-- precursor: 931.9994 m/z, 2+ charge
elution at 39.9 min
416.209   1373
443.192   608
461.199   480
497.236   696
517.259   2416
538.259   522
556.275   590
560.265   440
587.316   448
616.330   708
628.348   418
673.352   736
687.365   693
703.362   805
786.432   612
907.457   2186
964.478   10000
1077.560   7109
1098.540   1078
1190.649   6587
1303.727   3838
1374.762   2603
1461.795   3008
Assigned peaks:
ion	m/z
y4	416.21
y5	517.26
y6	616.33
y7	703.36
y9	907.46
y10	964.48
y11	1077.56
y12	1190.65
y13	1303.73
y14	1374.76
y15	1461.80
b7	560.27
b8	673.35
b9	786.43
y12-NH3^2	587.32
Assignment: VSGSASALLIGGFSVTGPDK
Assignment confidence: 99%
Modifications: none; Molecular formula: C82H135N21O28; Calculated monoisotopic mass: 1861.9785 Da; Precursor mass error: +3.1 ppm; Explained intensity: 89%; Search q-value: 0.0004; Residues the ladder does not order: V1-A5, G12-F13, G17-K20

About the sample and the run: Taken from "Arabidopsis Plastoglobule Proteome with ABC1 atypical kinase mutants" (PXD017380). The sample comes from Arabidopsis thaliana. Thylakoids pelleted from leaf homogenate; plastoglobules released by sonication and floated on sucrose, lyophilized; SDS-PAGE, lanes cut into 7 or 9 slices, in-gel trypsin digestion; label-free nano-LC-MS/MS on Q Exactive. Experimental condition: strain: Col-0; time: 2.5 weeks growth; medium: soil, 16 hour photoperiod. The protease here was trypsin. The mass spectrometer was Q Exactive.